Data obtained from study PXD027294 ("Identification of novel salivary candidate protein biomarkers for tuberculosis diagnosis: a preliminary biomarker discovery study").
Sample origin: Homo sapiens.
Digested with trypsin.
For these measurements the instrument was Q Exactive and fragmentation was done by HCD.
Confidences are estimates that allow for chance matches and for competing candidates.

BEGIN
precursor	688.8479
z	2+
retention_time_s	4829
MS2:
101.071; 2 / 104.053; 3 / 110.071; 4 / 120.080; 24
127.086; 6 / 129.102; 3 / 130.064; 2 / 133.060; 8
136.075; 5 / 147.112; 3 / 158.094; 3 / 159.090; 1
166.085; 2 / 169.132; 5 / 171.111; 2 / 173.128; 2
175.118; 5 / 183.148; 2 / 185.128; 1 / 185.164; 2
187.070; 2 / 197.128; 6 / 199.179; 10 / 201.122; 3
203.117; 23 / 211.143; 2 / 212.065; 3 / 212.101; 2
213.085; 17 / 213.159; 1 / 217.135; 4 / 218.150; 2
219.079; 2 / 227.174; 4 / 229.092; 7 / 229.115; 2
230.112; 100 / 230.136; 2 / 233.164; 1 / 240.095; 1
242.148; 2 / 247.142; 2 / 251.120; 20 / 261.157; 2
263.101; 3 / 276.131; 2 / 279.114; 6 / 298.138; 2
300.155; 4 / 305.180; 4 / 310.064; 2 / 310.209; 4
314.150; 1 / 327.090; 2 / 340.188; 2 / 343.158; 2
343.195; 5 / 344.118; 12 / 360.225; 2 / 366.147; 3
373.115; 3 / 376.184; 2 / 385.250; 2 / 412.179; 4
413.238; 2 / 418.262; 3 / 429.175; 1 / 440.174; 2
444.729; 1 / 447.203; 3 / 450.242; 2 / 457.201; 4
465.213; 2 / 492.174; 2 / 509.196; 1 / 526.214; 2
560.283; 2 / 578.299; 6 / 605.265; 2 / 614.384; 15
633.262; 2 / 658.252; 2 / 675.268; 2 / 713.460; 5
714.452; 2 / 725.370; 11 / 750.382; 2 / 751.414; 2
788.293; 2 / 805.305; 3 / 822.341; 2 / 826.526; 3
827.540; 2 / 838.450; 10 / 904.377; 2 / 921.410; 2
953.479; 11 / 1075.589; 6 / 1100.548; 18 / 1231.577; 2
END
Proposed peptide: NNDLSMFVLLPN (prob. 0.99)
PTMs: none; Formula: C61H97N15O19S; Taxon: Homo sapiens; Order not shown by the fragments: S5-M6
Interpreted peaks: y1 (133.06) | y2 (230.11) | y3 (343.20) | b2 (229.09) | b3 (344.12) | b4 (457.20) | b6 (675.27) | b7 (822.34) | b8 (921.41) | y2-H2O (212.10) | y2-NH3 (213.09) | b2-NH3 (212.07) | b3-NH3 (327.09) | b4-NH3 (440.17) | b6-NH3 (658.25) | b8-NH3 (904.38) | internal NDL (343.16) | internal FVL (360.23) | internal SMF (366.15) | internal SMFV (465.21) | imm M (104.05) | imm F (120.08)